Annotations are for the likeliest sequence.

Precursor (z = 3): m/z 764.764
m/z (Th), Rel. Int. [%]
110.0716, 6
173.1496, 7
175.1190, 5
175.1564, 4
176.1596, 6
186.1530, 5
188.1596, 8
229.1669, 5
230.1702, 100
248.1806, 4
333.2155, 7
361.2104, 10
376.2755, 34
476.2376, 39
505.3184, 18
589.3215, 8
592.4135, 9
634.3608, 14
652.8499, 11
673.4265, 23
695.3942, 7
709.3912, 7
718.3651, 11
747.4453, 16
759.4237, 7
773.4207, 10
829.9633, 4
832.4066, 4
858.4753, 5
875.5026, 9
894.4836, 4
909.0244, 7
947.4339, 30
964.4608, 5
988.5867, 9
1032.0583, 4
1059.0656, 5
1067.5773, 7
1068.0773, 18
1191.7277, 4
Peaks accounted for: y1 (376.2755), y2 (505.3184), y3 (634.3608), y4 (747.4453), y5 (875.5026), y6 (988.5867), y7 2+ (673.4265), y11 2+ (909.0244), b1 (361.2104), b2 (476.2376), b3 (589.3215), b4 (718.3651), b5 (832.4066), b6 (947.4339), b7 2+ (652.8499), b8 2+ (709.3912), b9 2+ (773.4207), b10 2+ (829.9633), b11 2+ (894.4836), y5-NH3 (858.4753), a1 (333.2155), intact tag (230.1702)
Interpretation: [TMT6plex]-MDLENDK[TMT6plex]LQLEEK[TMT6plex], 0.99
Mods: a TMT 6/10/11-plex tag on the N-terminus, a TMT 6/10/11-plex tag on K7 and a TMT 6/10/11-plex tag on K13 | Calculated monoisotopic mass: 2291.2651 Da | Explained intensity: 77% | Backbone bonds with an ion: 12 of 12 | Protein match: Myosin-6 (Myh6, Q02566) | Protein positions: 1069-1081 | Taxon: Mus musculus | Precursor neutral mass: 2291.270 Da

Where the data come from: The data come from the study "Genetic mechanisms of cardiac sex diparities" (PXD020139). Sample organism: Mus musculus. Experimental condition: material: heart; mixed conditions: sexes and strains or genotypes in one TMT set; fraction: 3. The peptides result from digestion with trypsin. Mass spectrometer Q Exactive HF, fragmentation HCD.